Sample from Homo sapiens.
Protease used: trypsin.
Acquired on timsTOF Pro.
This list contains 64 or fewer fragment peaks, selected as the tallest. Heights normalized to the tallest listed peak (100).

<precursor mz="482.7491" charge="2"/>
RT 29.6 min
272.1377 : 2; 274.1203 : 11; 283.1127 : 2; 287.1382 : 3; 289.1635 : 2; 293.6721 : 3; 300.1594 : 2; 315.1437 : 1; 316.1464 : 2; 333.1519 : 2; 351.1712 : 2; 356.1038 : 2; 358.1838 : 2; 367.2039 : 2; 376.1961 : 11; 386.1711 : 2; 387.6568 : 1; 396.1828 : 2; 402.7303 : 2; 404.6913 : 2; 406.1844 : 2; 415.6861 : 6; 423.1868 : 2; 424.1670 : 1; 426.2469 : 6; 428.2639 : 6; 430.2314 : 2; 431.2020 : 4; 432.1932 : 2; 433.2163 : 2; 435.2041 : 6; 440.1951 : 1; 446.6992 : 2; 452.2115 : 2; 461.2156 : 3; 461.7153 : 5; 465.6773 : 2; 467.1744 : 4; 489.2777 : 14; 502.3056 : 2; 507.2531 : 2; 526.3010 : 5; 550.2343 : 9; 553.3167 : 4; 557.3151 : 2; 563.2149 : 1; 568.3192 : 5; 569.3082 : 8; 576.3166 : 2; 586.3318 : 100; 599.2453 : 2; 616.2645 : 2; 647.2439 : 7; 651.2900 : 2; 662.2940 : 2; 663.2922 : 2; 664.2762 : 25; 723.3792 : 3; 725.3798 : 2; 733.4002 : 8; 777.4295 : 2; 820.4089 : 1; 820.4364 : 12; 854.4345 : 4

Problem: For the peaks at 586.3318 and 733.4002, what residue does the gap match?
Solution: The peaks are 147.0684 apart, matching phenylalanine (F) with residue mass 147.0684.

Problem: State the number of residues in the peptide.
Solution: Residue count: 10.

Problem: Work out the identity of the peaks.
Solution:
289.1635	y3+
376.1961	y4+
489.2777	y5+
586.3318	y6+
293.6721	y6++
733.4002	y7+
367.2039	y7++
820.4364	y8+
272.1377	y3-NH3+
358.1838	y4-H2O+
568.3192	y6-H2O+
569.3082	y6-NH3+

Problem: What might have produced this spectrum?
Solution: GSSFPLSGGR
Estimated confidence: high

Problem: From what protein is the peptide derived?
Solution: Protein-arginine deiminase type-2 (PADI2, Q9Y2J8), residues 432 to 441.

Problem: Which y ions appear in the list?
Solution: y3, y4, y5, y6, y7 and y8.

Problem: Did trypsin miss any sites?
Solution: Zero missed sites.